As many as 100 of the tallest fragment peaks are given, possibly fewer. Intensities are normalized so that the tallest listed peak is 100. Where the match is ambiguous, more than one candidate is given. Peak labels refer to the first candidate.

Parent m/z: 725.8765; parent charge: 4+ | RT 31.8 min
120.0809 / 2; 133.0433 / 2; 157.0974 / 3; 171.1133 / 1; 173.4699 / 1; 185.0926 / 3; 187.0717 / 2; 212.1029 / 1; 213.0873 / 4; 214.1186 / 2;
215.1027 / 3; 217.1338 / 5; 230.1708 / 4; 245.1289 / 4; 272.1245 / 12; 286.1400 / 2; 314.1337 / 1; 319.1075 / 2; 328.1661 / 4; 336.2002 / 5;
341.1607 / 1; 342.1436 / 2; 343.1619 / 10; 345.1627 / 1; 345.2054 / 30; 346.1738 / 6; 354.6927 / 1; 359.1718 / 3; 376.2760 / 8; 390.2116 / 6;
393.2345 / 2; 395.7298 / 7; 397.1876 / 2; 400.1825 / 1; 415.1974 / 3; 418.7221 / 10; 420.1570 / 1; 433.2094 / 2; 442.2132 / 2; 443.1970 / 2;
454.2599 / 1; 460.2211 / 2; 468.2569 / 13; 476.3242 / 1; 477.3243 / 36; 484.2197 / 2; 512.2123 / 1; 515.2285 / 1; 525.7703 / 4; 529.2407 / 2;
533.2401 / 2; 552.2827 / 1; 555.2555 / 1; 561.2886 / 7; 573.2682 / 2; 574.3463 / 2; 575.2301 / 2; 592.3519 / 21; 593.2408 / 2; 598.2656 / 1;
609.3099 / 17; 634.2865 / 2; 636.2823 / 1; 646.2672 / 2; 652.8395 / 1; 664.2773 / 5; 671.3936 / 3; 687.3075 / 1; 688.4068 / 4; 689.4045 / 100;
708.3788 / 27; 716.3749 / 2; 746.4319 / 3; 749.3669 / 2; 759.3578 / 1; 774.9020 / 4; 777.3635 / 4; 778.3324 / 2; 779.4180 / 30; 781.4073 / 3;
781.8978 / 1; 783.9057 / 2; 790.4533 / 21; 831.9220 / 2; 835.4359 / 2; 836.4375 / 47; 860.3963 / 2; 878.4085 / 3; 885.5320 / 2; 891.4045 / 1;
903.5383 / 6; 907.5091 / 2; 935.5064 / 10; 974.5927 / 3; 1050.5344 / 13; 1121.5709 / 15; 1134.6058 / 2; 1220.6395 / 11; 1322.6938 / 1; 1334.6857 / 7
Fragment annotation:
- y1, 376.2760
- y2, 477.3243
- y3, 592.3519
- y4, 689.4045
- y4(2+), 345.2054
- y5, 790.4533
- y5(2+), 395.7298
- y6, 903.5383
- y8, 1134.6058
- y10, 1322.6938
- y12(2+), 783.9057
- b1, 393.2345
- b3, 609.3099
- b4, 708.3788
- b5, 779.4180
- b6, 836.4375
- b7, 935.5064
- b8, 1050.5344
- b9, 1121.5709
- b10, 1220.6395
- b11, 1334.6857
- y3-18, 574.3463
- y4-18, 671.3936
- y4-18(2+), 336.2002
- y6-18, 885.5320
- y10-18(2+), 652.8395
- y12-18(2+), 774.9020
- y13-18(2+), 831.9220
- a7, 907.5091
- int. GV, 157.0974
- int. VA, 171.1133
- int. PD-28, 185.0926
- int. DA, 187.0717
- int. NP, 212.1029
- int. PD, 213.0873
- int. VN, 214.1186
- int. DV, 215.1027
- int. PF-28, 217.1338
- int. PF, 245.1289
- int. GVD, 272.1245
- int. DVA, 286.1400
- int. TPD, 314.1337
- int. SC[+57.0215]A, 319.1075
- int. DVAG, 343.1619
- int. C[+57.0215]AL, 345.1627
- int. NPF, 359.1718
- int. DAVN, 400.1825
- int. TSC[+57.0215]A, 420.1570
- int. PFTS, 433.2094
- int. NPFT, 460.2211
- int. PFTSC[+57.0215], 593.2408
- int. PFTSC[+57.0215]A, 664.2773
- imm F, 120.0809
- imm C(cam), 133.0433
- whole tag, 230.1708
What it could be:
  [+229.1629]-YTDVAGVDAVNPFTSC[+57.0215]ALTPDTK[+229.1629] 0.99
Formula: C122[13C]8H204N28[15N]2O42S | Calculated monoisotopic mass: 2899.4679 Da | Precursor error: +3.1 ppm | Intensity explained: 81% | Bonds covered: 18 of 22 | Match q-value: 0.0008 | Measured neutral mass: 2899.477 Da

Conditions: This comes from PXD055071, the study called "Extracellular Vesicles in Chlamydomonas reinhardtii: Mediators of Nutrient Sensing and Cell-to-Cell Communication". The biological material was derived from Chlamydomonas reinhardtii. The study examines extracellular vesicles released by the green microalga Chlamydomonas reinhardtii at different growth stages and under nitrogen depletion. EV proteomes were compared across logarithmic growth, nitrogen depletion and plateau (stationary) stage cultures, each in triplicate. Conditions of this sample: material: extracellular vesicles from culture medium. The digesting enzyme was trypsin. For these measurements the instrument was Orbitrap Fusion and fragmentation was done by HCD.